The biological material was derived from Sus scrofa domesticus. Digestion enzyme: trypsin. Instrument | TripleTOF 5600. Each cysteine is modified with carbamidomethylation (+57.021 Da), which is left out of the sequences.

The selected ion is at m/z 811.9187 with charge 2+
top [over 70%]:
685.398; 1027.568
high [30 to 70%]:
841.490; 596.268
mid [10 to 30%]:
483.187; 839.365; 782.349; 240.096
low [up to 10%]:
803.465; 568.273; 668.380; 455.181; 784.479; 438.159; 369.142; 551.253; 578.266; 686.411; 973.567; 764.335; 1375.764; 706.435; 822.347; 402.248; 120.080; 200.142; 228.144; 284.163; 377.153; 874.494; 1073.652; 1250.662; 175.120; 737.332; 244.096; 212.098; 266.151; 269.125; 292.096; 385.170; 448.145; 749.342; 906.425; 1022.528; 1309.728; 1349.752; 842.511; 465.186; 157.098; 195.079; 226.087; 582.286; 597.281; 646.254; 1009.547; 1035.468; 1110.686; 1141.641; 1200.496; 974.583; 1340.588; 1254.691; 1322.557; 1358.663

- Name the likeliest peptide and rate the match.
  [Gln->pyro-Glu]-QQENLWGVPSVVQR
Reliability: near certain, 99%

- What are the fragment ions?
  157.098	internal GV
175.120	y1
240.096	b2
266.151	internal VPS-18
284.163	internal VPS
369.142	b3
402.248	y3
483.187	b4
568.273	a5
578.266	b5-18
596.268	b5
668.380	y6-17
685.398	y6
764.335	b6-18
782.349	b6
784.479	y7
822.347	b7-17
839.365	b7
841.490	y8
1009.547	y9-18
1027.568	y9
1254.691	y11

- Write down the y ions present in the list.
  y1, y3, y6, y7, y8, y9 and y11.

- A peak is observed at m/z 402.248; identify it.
  What appears at m/z 402.248 is y3, namely the last 3 residues (VQR), charge 1+.